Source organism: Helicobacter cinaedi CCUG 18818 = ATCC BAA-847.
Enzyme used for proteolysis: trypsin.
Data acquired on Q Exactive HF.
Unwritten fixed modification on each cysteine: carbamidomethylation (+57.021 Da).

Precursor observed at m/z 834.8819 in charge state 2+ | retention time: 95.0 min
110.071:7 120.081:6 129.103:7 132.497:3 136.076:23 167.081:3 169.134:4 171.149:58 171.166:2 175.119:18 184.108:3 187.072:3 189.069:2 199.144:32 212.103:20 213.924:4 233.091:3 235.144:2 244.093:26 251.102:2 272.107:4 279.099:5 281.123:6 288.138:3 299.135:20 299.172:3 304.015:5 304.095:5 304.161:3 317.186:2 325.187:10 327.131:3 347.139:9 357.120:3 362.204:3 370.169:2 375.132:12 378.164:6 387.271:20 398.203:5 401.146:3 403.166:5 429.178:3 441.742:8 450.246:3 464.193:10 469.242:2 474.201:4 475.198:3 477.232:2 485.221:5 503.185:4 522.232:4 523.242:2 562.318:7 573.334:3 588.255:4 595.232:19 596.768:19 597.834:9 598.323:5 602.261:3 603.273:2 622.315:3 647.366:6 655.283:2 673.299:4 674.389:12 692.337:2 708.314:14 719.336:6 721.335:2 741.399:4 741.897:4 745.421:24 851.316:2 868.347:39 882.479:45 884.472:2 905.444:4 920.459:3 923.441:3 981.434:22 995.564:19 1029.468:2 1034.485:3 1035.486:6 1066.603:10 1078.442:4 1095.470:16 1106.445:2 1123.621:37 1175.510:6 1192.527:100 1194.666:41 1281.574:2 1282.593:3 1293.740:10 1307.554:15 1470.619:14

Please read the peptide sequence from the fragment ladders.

In neutral form, the 2+ precursor at m/z 834.8819 has a mass of 1667.749 Da.

Here is the y series, read from the C-terminus and starting from water plus a proton (19.018):
y1 175.119: +156.101 = R
y2 304.161: +129.042 = E
y3 464.193: +160.032 = C(+57.02)
y4 595.232: +131.039 = M
y5 708.314: +113.082 = L/I
y6 868.347: +160.033 = C(+57.02)
y7 981.434: +113.087 = L/I
y8 1095.470: +114.036 = N
y9 1192.527: +97.057 = P
y10 1307.554: +115.027 = D
y11 1470.619: +163.065 = Y
Gap between the last y ion and the whole peptide (MH+): 198.14 = perhaps V + V

b series, read from the N-terminus, beginning at a proton (1.007):
b2 199.144: +198.137 = perhaps V + V
b3 362.204: +163.060 = Y
b4 477.232: +115.028 = D

The steps fix <gap 198.137>YDPNLCLMCER, where a mass stands for residues that they leave open. L = Leu or Ile.

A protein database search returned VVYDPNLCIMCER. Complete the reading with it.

The gap of 198.137 is VV, calculated 198.137.
Its calculated mass is 1667.747 Da, and the precursor gives 1667.749.

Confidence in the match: 0.99
Interpreted peaks: {"imm. Y": 136.076, "a2": 171.149, "y1": 175.119, "internal PN-28": 184.108, "b2": 199.144, "internal PN": 212.103, "internal YD-28": 251.102, "internal YD": 279.099, "y2": 304.161, "internal PNL": 325.187, "internal DPN": 327.131, "b3": 362.204, "internal VYD": 378.164, "y3": 464.193, "b4": 477.232, "internal PNLC": 485.221, "y9-17^2": 588.255, "y4": 595.232, "y9^2": 596.768, "y5": 708.314, "y6-17": 851.316, "y6": 868.347, "y7": 981.434, "y8-17": 1078.442, "y8": 1095.470, "y9-17": 1175.510, "y9": 1192.527, "y10": 1307.554, "y11": 1470.619}
Probably co-isolated: ADGMVAGAIHATADVLR/2 at m/z 834.43, with b2 187.072, b3 244.093, b4 375.132, y3 387.271, b5 474.201, y5 573.334, b7 602.261, b8 673.299, y7 745.421, y8 882.479, b10 923.441, y9 995.564, y10 1066.603, y11 1123.621, y12 1194.666